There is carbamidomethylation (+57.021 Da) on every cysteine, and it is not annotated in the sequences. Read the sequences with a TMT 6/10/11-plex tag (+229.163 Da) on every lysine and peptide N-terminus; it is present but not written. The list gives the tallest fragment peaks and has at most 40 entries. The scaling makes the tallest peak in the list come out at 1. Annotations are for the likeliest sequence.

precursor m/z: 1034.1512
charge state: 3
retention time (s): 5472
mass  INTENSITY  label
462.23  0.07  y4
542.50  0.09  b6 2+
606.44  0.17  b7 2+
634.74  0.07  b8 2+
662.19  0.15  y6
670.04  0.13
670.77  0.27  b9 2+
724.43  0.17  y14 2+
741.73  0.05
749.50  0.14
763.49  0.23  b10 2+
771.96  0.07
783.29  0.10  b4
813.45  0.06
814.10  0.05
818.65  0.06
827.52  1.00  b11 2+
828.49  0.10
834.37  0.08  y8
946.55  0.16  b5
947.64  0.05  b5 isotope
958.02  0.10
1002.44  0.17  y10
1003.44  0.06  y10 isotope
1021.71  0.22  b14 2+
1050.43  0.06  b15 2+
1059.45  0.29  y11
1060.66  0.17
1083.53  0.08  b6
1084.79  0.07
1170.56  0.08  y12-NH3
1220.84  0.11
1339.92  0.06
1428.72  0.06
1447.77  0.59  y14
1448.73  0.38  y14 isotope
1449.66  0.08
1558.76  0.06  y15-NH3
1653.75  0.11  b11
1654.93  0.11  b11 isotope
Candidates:
#1 YVQYYHQGAWQPYQGPAGDAESEAR	very strong
PTMs: only the fixed ones
Mass error: +0.1 ppm
Share of listed intensity explained: 79%
Backbone bonds with an ion: 13 of 24
Protein: E3 ubiquitin-protein ligase (PAPYR_5673, A0ABQ8UGX6)
Order not shown by the fragments: Y1-Y4, P12-Q14, P16-A17, G18-D19, A20-E21, S22-R25

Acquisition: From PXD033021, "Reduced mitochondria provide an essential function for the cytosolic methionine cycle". The analysed material came from Paratrimastix pyriformis. Experimental condition: material: cells; tmt channels: differential centrifugation subcellular fractions (LOPIT). Proteolysis: trypsin. Tandem mass spectra were obtained on Orbitrap Fusion by means of CID fragmentation. MS2 resolution: low (0.5 m/z tolerance).